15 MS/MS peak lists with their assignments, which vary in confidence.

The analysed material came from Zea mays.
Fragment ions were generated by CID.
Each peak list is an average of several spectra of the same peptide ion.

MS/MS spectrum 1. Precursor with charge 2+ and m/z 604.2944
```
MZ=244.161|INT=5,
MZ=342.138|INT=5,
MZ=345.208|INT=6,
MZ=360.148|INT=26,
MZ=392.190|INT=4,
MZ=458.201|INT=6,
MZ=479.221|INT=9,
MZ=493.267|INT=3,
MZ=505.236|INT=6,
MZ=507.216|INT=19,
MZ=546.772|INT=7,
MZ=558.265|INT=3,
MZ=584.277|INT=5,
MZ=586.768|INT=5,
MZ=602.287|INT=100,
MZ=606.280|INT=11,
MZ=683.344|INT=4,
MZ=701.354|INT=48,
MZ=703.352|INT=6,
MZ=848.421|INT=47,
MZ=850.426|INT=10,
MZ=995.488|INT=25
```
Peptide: DPFFVPC[+57.0215]TPK (0.99)
What each peak is: 244.161 is y2+, 345.208 is y3+, 505.236 is y4+, 602.287 is y5+, 701.354 is y6+, 848.421 is y7+, 995.488 is y8+, 546.772 is y9++, 360.148 is b3+, 507.216 is b4+, 606.280 is b5+, 584.277 is y5-H2O+, 683.344 is y6-H2O+, 342.138 is b3-H2O+, 479.221 is a4+, 392.190 is int(PFF), 458.201 is int(VPC[+57.0215]T)

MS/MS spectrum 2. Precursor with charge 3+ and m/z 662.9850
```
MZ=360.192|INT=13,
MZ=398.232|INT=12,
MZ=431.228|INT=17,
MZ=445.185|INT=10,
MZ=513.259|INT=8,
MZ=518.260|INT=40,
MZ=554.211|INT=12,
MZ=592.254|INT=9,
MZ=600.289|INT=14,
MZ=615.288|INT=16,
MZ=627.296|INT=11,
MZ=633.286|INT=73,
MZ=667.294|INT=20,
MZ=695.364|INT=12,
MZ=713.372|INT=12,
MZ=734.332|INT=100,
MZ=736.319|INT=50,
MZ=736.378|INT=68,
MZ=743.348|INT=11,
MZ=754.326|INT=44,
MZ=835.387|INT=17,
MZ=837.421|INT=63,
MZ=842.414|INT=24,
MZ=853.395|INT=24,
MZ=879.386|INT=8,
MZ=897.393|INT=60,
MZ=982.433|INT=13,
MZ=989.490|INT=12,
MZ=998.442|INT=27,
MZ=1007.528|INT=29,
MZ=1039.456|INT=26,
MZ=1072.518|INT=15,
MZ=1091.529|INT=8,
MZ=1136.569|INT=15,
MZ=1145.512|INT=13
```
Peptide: AGVAVDSIEFTYTDSAGQR (0.99)
What each peak is: 360.192 is y3+, 431.228 is y4+, 518.260 is y5+, 633.286 is y6+, 734.332 is y7+, 897.393 is y8+, 998.442 is y9+, 1145.512 is y10+, 398.232 is b5+, 513.259 is b6+, 600.289 is b7+, 713.372 is b8+, 842.414 is b9+, 879.386 is y8-H2O+, 695.364 is b8-H2O+, 1072.518 is b11-H2O+, 445.185 is int(DSIE)

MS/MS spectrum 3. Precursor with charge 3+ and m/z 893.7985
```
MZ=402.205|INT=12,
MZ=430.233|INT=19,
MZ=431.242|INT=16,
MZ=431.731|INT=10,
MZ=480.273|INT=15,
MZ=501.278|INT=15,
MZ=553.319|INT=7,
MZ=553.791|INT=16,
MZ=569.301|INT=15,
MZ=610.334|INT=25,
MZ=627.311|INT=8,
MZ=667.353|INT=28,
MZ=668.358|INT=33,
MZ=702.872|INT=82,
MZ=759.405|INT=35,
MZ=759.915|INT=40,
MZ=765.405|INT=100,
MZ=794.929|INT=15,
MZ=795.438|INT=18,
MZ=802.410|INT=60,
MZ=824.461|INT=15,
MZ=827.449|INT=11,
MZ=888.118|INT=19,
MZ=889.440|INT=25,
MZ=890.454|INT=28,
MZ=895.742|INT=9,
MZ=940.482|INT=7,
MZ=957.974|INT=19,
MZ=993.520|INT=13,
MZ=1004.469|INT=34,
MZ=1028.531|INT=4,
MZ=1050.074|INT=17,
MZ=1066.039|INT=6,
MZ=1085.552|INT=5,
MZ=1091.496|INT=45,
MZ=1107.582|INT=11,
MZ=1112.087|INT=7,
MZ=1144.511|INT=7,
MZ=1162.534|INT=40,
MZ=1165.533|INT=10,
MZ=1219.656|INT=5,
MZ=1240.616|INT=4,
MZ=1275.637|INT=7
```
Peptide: APPLTDAVPMLLNALASDSPGFASPAR (0.90)
What each peak is: 430.233 is y4+, 501.278 is y5+, 802.410 is y8+, 889.440 is y9+, 1004.469 is y10+, 1091.496 is y11+, 1162.534 is y12+, 1275.637 is y13+, 957.974 is y19++, 480.273 is b5+, 765.405 is b8+, 1219.656 is b12+, 1144.511 is y12-H2O+, 888.118 is precursor-NH3+++, 569.301 is int(PMLLN), 890.454 is y9+ iso1

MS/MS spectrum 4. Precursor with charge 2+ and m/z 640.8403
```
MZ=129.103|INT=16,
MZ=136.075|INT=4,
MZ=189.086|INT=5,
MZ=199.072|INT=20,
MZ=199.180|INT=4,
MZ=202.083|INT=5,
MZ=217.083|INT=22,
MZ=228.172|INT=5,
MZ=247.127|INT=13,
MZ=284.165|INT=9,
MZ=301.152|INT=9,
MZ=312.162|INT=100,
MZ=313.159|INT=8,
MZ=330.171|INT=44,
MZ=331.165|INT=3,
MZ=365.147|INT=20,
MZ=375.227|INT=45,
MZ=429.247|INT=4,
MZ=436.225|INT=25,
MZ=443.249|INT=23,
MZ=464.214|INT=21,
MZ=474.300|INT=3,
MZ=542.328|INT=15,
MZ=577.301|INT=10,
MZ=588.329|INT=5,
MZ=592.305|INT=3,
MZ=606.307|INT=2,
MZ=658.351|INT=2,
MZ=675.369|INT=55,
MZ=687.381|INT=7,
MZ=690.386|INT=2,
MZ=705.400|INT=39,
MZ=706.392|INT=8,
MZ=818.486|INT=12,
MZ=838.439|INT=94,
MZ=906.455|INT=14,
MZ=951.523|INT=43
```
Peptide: DTLLYSNVKID (0.99)
What each peak is: 247.127 is y2+, 375.227 is y3+, 474.300 is y4+, 588.329 is y5+, 675.369 is y6+, 838.439 is y7+, 951.523 is y8+, 217.083 is b2+, 330.171 is b3+, 443.249 is b4+, 606.307 is b5+, 906.455 is b8+, 658.351 is y6-NH3+, 199.072 is b2-H2O+, 312.162 is b3-H2O+, 189.086 is a2+, 202.083 is int(SN), 228.172 is int(VK), 301.152 is int(SNV), 365.147 is int(YSN), 429.247 is int(SNVK), 464.214 is int(YSNV), 136.075 is immonium Y, 313.159 is b3-H2O+ iso1

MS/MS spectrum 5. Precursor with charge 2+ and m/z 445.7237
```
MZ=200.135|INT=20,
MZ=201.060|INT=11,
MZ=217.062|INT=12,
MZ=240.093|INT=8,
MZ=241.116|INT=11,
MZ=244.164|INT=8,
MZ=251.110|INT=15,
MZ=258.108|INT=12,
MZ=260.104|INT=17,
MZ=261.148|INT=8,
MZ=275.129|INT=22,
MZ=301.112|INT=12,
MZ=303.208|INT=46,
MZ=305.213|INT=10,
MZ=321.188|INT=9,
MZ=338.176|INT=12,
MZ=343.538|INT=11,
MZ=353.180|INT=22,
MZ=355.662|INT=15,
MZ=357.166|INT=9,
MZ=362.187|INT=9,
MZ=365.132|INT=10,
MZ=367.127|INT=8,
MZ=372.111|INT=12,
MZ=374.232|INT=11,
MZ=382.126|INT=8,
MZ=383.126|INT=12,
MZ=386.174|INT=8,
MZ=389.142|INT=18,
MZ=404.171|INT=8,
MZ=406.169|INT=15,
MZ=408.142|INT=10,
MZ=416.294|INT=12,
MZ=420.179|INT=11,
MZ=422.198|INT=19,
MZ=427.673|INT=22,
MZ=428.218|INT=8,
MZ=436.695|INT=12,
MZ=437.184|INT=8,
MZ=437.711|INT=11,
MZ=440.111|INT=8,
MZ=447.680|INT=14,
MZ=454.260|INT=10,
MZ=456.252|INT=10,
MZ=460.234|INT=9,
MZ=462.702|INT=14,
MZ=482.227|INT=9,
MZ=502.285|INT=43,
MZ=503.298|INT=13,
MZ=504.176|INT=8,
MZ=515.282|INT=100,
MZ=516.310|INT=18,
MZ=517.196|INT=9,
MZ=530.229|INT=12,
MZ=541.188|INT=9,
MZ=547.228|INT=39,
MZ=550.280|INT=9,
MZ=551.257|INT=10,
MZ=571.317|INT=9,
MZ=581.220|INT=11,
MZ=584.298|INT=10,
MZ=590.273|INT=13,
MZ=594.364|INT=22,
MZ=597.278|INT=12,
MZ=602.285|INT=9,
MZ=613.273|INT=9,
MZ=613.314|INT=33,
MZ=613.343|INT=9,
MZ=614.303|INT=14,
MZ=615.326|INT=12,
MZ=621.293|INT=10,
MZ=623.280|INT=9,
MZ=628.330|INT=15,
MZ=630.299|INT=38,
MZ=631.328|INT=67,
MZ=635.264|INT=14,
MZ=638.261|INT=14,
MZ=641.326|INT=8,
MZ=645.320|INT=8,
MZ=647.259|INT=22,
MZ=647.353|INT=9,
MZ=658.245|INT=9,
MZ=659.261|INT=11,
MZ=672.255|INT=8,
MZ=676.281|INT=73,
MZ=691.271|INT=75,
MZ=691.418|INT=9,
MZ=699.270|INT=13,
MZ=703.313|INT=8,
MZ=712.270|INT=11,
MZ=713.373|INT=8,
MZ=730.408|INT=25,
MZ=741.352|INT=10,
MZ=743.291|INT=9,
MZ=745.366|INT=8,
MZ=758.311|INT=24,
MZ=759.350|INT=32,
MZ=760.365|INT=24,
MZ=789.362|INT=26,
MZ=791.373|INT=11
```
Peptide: C[+57.0215]VEQINK (0.99)
What each peak is: 261.148 is y2+, 374.232 is y3+, 502.285 is y4+, 631.328 is y5+, 730.408 is y6+, 260.104 is b2+, 389.142 is b3+, 517.196 is b4+, 613.314 is y5-H2O+, 614.303 is y5-NH3+, 713.373 is y6-NH3+, 436.695 is precursor-H2O++, 503.298 is y4+ iso1

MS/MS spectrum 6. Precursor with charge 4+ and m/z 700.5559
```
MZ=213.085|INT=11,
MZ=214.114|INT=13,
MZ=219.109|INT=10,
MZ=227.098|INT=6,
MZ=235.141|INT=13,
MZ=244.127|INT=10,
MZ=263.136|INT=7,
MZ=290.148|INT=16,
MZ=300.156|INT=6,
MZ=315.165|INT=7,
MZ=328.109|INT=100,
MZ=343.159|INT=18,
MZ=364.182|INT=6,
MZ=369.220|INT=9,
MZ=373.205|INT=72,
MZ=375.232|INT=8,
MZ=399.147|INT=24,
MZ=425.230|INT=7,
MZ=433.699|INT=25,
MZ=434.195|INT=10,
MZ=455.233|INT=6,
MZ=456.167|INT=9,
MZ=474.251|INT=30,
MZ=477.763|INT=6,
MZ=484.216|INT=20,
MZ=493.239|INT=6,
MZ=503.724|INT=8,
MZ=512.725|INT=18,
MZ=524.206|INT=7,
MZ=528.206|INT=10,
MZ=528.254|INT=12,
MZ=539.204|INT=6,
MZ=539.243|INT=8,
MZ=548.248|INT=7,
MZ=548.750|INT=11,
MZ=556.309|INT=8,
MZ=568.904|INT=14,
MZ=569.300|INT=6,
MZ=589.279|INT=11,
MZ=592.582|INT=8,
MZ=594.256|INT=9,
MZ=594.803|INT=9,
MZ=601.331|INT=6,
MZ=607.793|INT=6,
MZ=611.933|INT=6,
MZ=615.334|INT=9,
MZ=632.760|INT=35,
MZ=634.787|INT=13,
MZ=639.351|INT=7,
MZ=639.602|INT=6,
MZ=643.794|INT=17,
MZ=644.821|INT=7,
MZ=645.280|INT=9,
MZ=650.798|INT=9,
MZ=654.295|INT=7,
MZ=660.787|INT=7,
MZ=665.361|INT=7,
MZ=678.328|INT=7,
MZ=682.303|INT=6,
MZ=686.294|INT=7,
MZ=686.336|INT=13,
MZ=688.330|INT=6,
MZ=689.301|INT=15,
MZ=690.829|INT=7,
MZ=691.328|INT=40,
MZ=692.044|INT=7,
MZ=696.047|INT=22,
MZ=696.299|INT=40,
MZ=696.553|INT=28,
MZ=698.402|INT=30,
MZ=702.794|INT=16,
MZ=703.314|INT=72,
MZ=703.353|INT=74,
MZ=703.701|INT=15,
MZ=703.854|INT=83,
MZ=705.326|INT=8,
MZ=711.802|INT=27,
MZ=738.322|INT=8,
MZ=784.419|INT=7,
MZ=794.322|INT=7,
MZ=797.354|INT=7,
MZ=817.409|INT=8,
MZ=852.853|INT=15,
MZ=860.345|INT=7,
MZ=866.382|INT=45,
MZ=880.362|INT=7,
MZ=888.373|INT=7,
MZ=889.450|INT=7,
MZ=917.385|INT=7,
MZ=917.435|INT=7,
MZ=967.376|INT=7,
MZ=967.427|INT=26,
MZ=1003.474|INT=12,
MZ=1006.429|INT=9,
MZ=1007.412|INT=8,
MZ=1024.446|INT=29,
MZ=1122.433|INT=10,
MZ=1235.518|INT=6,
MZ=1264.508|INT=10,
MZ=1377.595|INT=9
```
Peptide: AAAEEAGHPEWDLPDDAGTYNDTPEK (0.90)
What each peak is: 373.205 is y3+, 474.251 is y4+, 589.279 is y5+, 703.314 is y6+, 866.382 is y7+, 433.699 is y7++, 967.427 is y8+, 484.216 is y8++, 1024.446 is y9+, 512.725 is y9++, 548.248 is y10++, 711.802 is y13++, 214.114 is b3+, 343.159 is b4+, 1264.508 is b12+, 632.760 is b12++, 1377.595 is b13+, 689.301 is b13++, 852.853 is b16++, 888.373 is b17++, 686.294 is y6-NH3+, 1006.429 is y9-H2O+, 1007.412 is y9-NH3+, 503.724 is y9-H2O++, 539.243 is y10-H2O++, 702.794 is y13-H2O++, 315.165 is a4+, 696.047 is precursor-H2O++++, 696.299 is precursor-NH3++++, 213.085 is int(PD), 227.098 is int(PE), 328.109 is int(PDD), 399.147 is int(PDDA), 456.167 is int(PDDAG), 528.206 is int(PEWD), 434.195 is y7++ iso1, 696.553 is precursor-NH3++++ iso1

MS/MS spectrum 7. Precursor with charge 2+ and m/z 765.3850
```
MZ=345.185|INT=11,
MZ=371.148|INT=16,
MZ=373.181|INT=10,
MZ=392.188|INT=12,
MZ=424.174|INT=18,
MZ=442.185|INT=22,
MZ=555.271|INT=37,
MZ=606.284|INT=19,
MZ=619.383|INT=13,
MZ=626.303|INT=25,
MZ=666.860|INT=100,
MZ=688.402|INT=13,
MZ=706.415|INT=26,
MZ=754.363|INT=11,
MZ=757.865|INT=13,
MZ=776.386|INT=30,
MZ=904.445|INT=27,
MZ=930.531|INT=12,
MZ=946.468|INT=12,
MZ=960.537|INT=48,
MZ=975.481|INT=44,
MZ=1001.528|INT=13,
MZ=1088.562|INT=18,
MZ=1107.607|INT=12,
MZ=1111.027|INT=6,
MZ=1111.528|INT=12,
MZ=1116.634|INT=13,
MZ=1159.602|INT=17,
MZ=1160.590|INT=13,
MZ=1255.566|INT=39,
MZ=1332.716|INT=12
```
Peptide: DPASALAQGLDVMNK (0.99)
What each peak is: 392.188 is y3+, 606.284 is y5+, 776.386 is y7+, 904.445 is y8+, 975.481 is y9+, 1088.562 is y10+, 1159.602 is y11+, 371.148 is b4+, 442.185 is b5+, 555.271 is b6+, 626.303 is b7+, 754.363 is b8+, 424.174 is b5-H2O+, 1160.590 is y11+ iso1

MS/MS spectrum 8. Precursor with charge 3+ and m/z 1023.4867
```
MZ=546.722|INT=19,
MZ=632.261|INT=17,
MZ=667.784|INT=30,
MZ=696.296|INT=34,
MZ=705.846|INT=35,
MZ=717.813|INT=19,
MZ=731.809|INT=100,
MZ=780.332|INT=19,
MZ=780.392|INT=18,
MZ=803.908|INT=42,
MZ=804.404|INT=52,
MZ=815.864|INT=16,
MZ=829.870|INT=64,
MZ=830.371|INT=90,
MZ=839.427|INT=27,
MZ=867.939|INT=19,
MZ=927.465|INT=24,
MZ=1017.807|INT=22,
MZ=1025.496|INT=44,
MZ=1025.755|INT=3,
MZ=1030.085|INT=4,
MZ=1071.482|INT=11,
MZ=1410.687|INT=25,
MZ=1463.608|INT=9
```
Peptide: DQDGHGTHTAATAAGAPVPDASLFGYASGVAR (0.90)
What each peak is: 780.392 is y8+, 927.465 is y9+, 1410.687 is y14+, 705.846 is y14++, 803.908 is y16++, 839.427 is y17++, 867.939 is y18++, 632.261 is b13++, 667.784 is b14++, 696.296 is b15++, 731.809 is b16++, 780.332 is b17++, 829.870 is b18++, 1071.482 is b23++, 1017.807 is precursor-NH3+++, 804.404 is y16++ iso1, 830.371 is b18++ iso1

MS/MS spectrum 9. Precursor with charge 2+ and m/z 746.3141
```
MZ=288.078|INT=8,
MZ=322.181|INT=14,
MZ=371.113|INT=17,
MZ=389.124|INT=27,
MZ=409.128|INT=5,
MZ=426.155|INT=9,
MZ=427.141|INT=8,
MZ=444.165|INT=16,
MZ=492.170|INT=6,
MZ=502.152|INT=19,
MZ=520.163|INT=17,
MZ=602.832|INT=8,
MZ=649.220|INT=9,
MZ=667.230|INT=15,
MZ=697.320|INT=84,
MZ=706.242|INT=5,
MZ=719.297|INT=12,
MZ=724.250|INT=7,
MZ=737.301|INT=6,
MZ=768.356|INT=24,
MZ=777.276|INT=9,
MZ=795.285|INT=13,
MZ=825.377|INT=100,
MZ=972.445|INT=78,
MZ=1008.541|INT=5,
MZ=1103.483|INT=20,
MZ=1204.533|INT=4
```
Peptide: DGDTMFGAPYDFR (0.99)
What each peak is: 322.181 is y2+, 697.320 is y5+, 768.356 is y6+, 825.377 is y7+, 972.445 is y8+, 1103.483 is y9+, 1204.533 is y10+, 288.078 is b3+, 389.124 is b4+, 520.163 is b5+, 667.230 is b6+, 724.250 is b7+, 795.285 is b8+, 371.113 is b4-H2O+, 502.152 is b5-H2O+, 649.220 is b6-H2O+, 706.242 is b7-H2O+, 777.276 is b8-H2O+, 492.170 is a5+, 737.301 is precursor-H2O++, 426.155 is int(YDF)

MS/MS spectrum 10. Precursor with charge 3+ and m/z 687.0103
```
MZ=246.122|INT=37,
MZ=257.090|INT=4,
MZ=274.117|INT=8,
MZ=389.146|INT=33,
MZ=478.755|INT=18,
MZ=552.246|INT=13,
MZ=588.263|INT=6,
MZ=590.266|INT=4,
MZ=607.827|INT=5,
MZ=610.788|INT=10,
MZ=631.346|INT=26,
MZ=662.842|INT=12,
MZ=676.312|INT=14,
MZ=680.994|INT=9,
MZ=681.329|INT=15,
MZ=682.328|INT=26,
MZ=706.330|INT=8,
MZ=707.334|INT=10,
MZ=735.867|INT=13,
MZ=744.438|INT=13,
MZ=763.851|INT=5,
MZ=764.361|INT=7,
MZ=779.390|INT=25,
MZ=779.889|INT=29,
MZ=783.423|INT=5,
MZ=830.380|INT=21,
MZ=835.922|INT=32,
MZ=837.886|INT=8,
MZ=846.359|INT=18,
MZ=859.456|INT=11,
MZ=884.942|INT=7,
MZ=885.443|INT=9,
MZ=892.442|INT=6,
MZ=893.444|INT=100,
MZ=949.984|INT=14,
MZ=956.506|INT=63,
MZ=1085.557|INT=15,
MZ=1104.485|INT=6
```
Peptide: C[+57.0215]IDLSQEKEPDIWNAIK (0.99)
What each peak is: 631.346 is y5+, 744.438 is y6+, 859.456 is y7+, 956.506 is y8+, 478.755 is y8++, 1085.557 is y9+, 735.867 is y12++, 779.390 is y13++, 835.922 is y14++, 893.444 is y15++, 949.984 is y16++, 274.117 is b2+, 389.146 is b3+, 846.359 is b7+, 552.246 is b9++, 662.842 is y11-H2O++, 884.942 is y15-NH3++, 706.330 is b12-NH3++, 246.122 is a2+, 680.994 is precursor-H2O+++, 681.329 is precursor-NH3+++, 779.889 is y13++ iso1, 885.443 is y15-NH3++ iso1

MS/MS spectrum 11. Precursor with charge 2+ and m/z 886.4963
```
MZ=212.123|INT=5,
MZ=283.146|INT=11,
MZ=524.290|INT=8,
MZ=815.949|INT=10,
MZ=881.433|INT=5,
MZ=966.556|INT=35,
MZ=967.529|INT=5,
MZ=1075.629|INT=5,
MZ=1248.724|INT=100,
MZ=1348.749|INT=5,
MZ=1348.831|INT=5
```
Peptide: AAPNAVPGKPLAYYALR (0.60); alternatively something unlisted (0.40)
What each peak is: 966.556 is y8+, 1248.724 is y11+, 524.290 is b6+

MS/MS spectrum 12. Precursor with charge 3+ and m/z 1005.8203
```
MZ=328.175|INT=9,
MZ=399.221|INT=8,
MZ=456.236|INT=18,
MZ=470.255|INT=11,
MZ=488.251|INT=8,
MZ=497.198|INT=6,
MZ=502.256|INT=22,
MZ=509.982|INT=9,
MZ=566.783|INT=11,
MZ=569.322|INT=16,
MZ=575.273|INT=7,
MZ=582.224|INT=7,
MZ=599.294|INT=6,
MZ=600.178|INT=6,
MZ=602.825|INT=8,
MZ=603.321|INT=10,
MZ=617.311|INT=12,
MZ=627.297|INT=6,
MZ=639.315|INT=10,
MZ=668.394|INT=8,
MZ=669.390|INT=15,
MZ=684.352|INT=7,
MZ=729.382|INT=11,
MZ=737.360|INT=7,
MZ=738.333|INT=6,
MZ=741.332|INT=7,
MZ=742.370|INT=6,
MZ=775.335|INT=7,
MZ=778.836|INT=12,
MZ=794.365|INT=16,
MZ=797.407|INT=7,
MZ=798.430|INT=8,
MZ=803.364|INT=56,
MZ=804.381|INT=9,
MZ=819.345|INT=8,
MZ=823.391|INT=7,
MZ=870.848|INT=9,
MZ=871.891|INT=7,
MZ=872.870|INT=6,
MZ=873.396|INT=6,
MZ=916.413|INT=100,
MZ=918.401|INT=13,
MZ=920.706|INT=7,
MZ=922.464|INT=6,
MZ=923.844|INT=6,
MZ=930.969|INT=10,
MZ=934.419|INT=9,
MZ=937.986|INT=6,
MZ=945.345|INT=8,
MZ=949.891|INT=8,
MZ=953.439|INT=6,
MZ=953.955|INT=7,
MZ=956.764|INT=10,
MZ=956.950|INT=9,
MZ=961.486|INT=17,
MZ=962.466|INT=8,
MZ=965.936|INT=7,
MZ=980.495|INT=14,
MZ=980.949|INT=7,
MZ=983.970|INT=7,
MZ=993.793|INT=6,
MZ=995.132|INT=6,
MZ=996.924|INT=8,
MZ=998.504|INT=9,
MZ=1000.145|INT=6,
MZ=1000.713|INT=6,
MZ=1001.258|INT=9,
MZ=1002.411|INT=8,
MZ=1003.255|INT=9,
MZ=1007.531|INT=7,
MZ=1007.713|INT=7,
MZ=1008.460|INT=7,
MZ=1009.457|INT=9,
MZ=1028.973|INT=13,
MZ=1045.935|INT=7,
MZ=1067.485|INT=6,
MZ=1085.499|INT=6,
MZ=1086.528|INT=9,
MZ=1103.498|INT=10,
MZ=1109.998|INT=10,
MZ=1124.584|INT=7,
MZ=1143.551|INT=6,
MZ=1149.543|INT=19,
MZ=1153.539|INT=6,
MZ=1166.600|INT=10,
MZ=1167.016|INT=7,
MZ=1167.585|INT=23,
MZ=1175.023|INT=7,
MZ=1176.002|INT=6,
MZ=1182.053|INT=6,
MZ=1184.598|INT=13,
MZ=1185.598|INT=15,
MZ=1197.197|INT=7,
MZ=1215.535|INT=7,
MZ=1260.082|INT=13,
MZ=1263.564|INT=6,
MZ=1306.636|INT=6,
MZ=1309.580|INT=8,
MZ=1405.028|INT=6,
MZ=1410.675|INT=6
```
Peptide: DIVAGIVESNSVPEPEETGMTNQGSVVEK (0.90)
What each peak is: 961.486 is y9+, 1149.543 is y11+, 575.273 is y11++, 803.364 is y15++, 916.413 is y17++, 965.936 is y18++, 1009.457 is y19++, 1109.998 is y21++, 399.221 is b4+, 456.236 is b5+, 569.322 is b6+, 668.394 is b7+, 998.504 is b10+, 1184.598 is b12+, 1410.675 is b14+, 729.382 is y7-NH3+, 794.365 is y15-H2O++, 956.950 is y18-H2O++, 1215.535 is y23-NH3++, 980.495 is b10-H2O+, 1166.600 is b12-H2O+, 1167.585 is b12-NH3+, 1000.145 is precursor-NH3+++, 1185.598 is b12+ iso1

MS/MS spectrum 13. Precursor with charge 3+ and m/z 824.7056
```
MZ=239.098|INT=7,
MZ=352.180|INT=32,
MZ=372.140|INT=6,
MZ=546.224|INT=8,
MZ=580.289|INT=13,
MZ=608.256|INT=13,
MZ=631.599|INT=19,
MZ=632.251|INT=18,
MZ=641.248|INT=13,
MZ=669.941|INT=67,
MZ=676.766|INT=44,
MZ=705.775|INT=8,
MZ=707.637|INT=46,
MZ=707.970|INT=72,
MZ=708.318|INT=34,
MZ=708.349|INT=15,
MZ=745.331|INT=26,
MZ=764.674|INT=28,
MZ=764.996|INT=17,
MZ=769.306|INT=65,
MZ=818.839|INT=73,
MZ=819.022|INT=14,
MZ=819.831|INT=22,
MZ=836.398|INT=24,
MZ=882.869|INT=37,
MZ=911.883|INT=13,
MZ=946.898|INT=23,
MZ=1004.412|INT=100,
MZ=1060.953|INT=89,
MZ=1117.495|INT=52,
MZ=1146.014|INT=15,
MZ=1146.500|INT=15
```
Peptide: DNDGHGTHTSSTAAGGAVQGADLLGY (0.90)
What each peak is: 239.098 is y2+, 352.180 is y3+, 580.289 is y5+, 708.349 is y7+, 836.398 is y8+, 641.248 is b13++, 676.766 is b14++, 769.306 is b17++, 818.839 is b18++, 882.869 is b19++, 946.898 is b21++, 1004.412 is b22++, 1060.953 is b23++, 1117.495 is b24++, 1146.014 is b25++, 632.251 is b13-H2O++, 819.022 is precursor-NH3+++, 372.140 is int(QGAD), 1146.500 is b25++ iso1

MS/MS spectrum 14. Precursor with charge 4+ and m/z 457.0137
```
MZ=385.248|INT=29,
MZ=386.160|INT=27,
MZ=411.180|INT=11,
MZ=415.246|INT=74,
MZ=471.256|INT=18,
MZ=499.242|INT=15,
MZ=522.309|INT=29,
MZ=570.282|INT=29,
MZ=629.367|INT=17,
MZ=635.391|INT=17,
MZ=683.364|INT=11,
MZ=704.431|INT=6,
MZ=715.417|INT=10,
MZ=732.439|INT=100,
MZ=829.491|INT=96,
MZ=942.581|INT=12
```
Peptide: AAQDIALAELPPIHPIR (0.99)
What each peak is: 385.248 is y3+, 522.309 is y4+, 635.391 is y5+, 732.439 is y6+, 829.491 is y7+, 415.246 is y7++, 942.581 is y8+, 386.160 is b4+, 499.242 is b5+, 570.282 is b6+, 683.364 is b7+, 715.417 is y6-NH3+

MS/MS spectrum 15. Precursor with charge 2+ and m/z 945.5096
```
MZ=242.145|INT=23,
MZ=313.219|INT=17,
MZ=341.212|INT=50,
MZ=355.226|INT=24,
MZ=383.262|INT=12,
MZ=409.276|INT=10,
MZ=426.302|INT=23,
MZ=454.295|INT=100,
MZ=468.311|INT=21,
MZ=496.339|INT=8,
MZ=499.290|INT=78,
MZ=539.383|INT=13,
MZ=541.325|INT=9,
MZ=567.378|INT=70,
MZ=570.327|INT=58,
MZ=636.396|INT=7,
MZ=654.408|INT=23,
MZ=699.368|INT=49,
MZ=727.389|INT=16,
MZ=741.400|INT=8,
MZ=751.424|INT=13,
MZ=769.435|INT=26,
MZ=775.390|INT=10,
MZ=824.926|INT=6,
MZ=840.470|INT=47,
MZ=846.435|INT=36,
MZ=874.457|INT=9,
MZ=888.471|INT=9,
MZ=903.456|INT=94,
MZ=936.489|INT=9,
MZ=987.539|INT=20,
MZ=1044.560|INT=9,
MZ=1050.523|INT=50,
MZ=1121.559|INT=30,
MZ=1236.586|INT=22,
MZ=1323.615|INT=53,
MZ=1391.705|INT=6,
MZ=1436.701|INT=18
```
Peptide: AAVVLISDAFGFEAPNLR (0.99)
What each peak is: 499.290 is y4+, 570.327 is y5+, 699.368 is y6+, 846.435 is y7+, 903.456 is y8+, 1050.523 is y9+, 1121.559 is y10+, 1236.586 is y11+, 1323.615 is y12+, 1436.701 is y13+, 775.390 is y14++, 824.926 is y15++, 874.457 is y16++, 242.145 is b3+, 341.212 is b4+, 454.295 is b5+, 567.378 is b6+, 654.408 is b7+, 769.435 is b8+, 840.470 is b9+, 987.539 is b10+, 1044.560 is b11+, 1391.705 is b14+, 636.396 is b7-H2O+, 751.424 is b8-H2O+, 313.219 is a4+, 426.302 is a5+, 539.383 is a6+, 936.489 is precursor-H2O++, 383.262 is int(AVVL)